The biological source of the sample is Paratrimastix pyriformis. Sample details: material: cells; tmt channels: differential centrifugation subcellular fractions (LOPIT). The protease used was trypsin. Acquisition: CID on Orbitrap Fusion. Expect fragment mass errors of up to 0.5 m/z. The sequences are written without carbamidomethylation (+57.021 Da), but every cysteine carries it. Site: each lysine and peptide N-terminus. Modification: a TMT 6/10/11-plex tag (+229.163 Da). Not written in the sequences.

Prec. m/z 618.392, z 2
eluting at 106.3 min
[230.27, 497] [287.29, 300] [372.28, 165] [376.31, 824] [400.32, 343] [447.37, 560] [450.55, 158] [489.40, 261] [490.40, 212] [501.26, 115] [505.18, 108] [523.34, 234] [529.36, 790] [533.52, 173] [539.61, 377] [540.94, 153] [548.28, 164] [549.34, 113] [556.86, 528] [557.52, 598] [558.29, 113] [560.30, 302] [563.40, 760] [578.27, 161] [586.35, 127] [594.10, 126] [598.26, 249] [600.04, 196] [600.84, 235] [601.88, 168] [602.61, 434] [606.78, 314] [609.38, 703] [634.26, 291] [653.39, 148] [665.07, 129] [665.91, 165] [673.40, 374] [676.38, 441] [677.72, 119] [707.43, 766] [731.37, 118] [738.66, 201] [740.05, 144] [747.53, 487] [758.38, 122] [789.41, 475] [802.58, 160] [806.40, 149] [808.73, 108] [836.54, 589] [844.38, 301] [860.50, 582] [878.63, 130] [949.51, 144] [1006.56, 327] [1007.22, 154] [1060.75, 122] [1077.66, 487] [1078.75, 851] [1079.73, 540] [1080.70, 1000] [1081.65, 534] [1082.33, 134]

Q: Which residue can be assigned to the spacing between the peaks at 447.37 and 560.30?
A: A gap of 112.93 fits leucine or isoleucine (L/I), residue mass 113.08.

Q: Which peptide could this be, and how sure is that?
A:
1. GIEFLAK: 0.99

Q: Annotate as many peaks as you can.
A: 376.31 = y1 +K | 447.37 = y2 +A | 560.30 = y3 +L | 707.43 = y4 +F | 836.54 = y5 +E | 949.51 = y6 +I | 287.29 = b1 +G | 400.32 = b2 +I | 529.36 = b3 +E | 676.38 = b4 +F | 789.41 = b5 +L | 860.50 = b6 +A | 372.28 = a2 | 501.26 = a3 | 609.38 = p-H2O 2+

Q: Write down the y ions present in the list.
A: y1, y2, y3, y4, y5 and y6.

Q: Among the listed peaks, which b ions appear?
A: b1, b2, b3, b4, b5 and b6.